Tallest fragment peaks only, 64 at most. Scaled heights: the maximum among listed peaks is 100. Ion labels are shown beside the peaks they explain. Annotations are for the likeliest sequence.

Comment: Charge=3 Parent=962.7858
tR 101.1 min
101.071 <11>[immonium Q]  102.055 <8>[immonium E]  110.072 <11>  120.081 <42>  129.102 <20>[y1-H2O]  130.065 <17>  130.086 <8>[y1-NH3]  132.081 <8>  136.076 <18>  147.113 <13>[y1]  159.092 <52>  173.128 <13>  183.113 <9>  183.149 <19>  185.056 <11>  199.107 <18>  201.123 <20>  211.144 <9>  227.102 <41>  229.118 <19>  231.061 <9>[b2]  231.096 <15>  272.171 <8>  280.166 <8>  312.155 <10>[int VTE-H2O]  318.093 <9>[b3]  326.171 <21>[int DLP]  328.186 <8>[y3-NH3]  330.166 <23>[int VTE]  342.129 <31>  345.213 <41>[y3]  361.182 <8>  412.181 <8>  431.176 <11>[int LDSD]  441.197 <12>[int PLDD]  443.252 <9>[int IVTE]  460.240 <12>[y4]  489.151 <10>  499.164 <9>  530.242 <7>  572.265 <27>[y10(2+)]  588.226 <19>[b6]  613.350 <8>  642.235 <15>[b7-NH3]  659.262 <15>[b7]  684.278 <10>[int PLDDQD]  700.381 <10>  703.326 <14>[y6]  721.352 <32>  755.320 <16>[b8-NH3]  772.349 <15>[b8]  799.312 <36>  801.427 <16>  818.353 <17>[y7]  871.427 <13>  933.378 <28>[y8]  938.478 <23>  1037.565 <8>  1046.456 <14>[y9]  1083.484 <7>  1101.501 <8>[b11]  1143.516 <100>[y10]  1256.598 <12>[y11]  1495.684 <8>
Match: DDSGNVAIVTEVLDSDLPLDDQDDPTK (high)
PTMs: none; Elemental formula: C120H192N30O52; Monoisotopic mass: 2885.3302 Da; Mass error: +1.9 ppm; Backbone bonds with an ion: 15 of 26; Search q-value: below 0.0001; From protein: Zinc finger protein pita (pita, Q95RQ8); Location: 250-276; Protein's organism: Drosophila melanogaster; Residues the ladder does not order: G4-V6, V9-E11, V12-D16, Q22-D23, P25-T26

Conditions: Organism: Drosophila melanogaster. Proteins were cut into peptides with trypsin. How were the spectra acquired? On Q Exactive, using HCD.